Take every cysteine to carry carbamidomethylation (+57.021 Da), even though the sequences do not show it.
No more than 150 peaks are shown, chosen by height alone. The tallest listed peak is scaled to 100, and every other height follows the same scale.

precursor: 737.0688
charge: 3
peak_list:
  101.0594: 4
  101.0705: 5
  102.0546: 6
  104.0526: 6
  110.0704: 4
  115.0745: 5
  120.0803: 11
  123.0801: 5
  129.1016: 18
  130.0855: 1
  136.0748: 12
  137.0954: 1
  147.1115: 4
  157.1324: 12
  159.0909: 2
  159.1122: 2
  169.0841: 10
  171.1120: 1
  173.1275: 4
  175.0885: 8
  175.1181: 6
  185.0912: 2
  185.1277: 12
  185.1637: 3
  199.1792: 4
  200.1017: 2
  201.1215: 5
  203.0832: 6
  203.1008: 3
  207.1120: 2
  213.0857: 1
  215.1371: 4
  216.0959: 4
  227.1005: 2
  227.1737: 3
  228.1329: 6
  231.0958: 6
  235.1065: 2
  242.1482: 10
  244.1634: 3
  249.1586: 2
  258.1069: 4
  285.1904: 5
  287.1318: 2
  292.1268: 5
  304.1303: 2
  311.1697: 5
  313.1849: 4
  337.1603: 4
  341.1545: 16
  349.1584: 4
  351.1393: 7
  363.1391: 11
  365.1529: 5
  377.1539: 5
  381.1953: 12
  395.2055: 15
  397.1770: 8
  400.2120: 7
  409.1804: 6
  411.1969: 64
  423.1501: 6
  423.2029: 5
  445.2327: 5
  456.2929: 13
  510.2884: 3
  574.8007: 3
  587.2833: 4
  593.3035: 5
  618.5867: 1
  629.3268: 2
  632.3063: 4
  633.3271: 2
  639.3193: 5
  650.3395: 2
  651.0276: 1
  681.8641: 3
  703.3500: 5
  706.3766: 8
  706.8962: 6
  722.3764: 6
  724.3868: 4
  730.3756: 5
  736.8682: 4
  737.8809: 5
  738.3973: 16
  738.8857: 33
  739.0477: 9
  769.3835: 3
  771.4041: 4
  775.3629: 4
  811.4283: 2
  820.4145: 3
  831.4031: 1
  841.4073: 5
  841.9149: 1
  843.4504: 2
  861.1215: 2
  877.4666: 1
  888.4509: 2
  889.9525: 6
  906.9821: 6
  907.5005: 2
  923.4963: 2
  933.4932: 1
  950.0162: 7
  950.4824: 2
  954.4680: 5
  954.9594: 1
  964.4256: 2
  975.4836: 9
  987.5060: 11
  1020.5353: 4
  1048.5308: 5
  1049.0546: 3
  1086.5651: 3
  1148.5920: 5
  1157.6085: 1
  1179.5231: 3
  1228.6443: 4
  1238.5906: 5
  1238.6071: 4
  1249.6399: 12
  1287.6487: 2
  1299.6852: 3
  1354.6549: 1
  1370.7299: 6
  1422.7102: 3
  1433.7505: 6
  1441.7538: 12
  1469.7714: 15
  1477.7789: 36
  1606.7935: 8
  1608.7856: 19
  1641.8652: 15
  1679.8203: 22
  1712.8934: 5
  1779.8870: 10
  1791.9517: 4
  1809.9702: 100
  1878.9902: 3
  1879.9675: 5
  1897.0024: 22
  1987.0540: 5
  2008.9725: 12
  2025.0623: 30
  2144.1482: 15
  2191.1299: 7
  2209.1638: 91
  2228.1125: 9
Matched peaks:
a2+ 157.1324
y1+ 175.1181
b2+ 185.1277
int. AGA 200.1017
int. GAS 216.0959
int. AVG 228.1329
b3+ 242.1482
a4+ 285.1904
int. AGAS 287.1318
b4+ 313.1849
b5+ 400.2120
y4+ 456.2929
b20-NH3++ 811.4283
y8+ 843.4504
y10+ 987.5060
y12+ 1157.6085
y13+ 1228.6443
y14+ 1299.6852
y15+ 1370.7299
y16+ 1441.7538
y18+ 1641.8652
y20-H2O+ 1791.9517
y20+ 1809.9702
y21-H2O+ 1878.9902
y21-NH3+ 1879.9675
y21+ 1897.0024
y23+ 2025.0623
Ranking:
1. LAGASPATVAAAAAVGSGSKDPLAR (confidence 90%)
Modified residues: none | Molecular formula: C94H161N29O32 | Matched intensity: 26% | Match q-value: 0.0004 | Protein: Protein flightless-1 homolog (Flii, Q9JJ28) | Position in protein: 402-426 | Taxon: Mus musculus | Order taken from the database: L1-A2, P6-A7, T8-V9, A14-V15, G16-S17, G18-D21, P22-A24

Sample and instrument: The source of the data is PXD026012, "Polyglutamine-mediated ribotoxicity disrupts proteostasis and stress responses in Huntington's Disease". Species in the dataset: Homo sapiens and Mus musculus. Sample conditions: method: HCD, Orbitrap MS/MS peak list (MaxQuant). Protein digestion was performed with trypsin. Note that fragments of known charge are reported as if singly charged.